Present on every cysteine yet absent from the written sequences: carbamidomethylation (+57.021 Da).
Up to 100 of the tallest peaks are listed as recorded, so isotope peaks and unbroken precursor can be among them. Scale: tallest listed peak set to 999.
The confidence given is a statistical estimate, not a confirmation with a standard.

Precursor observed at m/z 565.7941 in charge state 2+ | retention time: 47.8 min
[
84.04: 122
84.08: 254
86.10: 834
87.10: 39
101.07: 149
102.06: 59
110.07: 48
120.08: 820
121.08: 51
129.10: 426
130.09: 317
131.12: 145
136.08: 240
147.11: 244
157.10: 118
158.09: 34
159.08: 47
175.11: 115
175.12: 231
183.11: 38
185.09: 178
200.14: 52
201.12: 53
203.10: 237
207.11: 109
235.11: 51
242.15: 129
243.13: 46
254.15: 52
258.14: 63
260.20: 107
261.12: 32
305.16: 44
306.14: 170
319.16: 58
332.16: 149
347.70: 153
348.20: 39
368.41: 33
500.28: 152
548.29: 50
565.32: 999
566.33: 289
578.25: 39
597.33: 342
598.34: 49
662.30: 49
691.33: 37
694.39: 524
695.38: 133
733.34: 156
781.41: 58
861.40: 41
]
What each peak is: {"84.04": "imm Q-NH3", "84.08": "imm K-NH3", "101.07": "imm Q", "120.08": "imm F", "121.08": "imm F 13C", "129.10": "y1-H2O", "130.09": "y1-NH3", "147.11": "y1", "175.11": "a2", "185.09": "b2-H2O", "203.10": "b2", "207.11": "FS-CO internal", "235.11": "FS internal", "258.14": "y2-NH3", "332.16": "b3-H2O", "347.70": "y6 2+", "348.20": "y6 2+ 13C", "500.28": "y4", "597.33": "y5", "598.34": "y5 13C", "694.39": "y6"}
Assignment: TTFSPPPQQK 99%
Modifications: none | Elemental formula: C51H79N13O16 | Calculated monoisotopic mass: 1129.5768 Da | Precursor mass error: -2.8 ppm | Explained intensity: 50% | Protein match: Alpha/beta hydrolase fold-3 domain-containing protein (LOC100800733, I1JEV6) | Location: 139-148 | Organism: Glycine max

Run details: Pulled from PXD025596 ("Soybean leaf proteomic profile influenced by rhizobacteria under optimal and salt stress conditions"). Taxon: Glycine max. Sample details: material: leaf; setting: growth chamber, vermiculite; time: 28 days after planting. Digestion protease: trypsin. For these measurements the instrument was Q Exactive HF.